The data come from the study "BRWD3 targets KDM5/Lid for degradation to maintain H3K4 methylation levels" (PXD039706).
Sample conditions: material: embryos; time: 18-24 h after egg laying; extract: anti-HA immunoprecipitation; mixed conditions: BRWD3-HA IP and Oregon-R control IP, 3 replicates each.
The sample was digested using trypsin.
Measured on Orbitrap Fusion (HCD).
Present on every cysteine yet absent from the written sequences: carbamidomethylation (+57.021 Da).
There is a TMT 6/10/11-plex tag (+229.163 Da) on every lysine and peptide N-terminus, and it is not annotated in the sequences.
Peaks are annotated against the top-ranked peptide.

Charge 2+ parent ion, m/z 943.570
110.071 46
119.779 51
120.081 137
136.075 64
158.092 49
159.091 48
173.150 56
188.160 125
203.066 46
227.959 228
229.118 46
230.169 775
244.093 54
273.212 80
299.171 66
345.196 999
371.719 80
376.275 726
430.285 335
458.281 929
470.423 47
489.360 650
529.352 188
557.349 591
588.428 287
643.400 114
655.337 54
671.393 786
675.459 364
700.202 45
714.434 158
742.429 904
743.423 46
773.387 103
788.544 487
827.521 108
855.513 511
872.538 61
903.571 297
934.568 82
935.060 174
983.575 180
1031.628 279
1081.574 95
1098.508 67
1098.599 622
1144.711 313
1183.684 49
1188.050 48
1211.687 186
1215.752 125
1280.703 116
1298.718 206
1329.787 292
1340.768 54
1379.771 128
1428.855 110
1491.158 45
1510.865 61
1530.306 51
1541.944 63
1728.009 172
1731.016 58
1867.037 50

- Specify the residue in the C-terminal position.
  Residue: lysine (K).

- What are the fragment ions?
  - 376.275: y1 +K
- 489.360: y2 +L
- 588.428: y3 +V
- 675.459: y4 +S
- 788.544: y5 +L
- 903.571: y6 +D
- 1031.628: y7 +Q
- 1144.711: y8 +L
- 1215.752: y9 +A
- 1329.787: y10 +N
- 1428.855: y11 +V
- 1541.944: y12 +L
- 345.196: b1 +D
- 458.281: b2 +L
- 557.349: b3 +V
- 671.393: b4 +N
- 742.429: b5 +A
- 855.513: b6 +L
- 983.575: b7 +Q
- 1098.599: b8 +D
- 1211.687: b9 +L
- 1298.718: b10 +S
- 1510.865: b12 +VL
- 1081.574: b8-NH3
- 1280.703: b10-H2O
- 1379.771: b11-H2O
- 430.285: a2
- 529.352: a3
- 643.400: a4
- 714.434: a5
- 827.521: a6
- 1183.684: a9
- 934.568: prec-H2O²⁺
- 935.060: prec-NH3²⁺
- 229.118: int. DL
- 244.093: int. QD
- 299.171: int. NAL
- 230.169: cleaved tag

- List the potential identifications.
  {"DLVNALQDLSVLK": "99%"}

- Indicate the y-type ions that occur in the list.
  y1, y2, y3, y4, y5, y6, y7, y8, y9, y10, y11 and y12.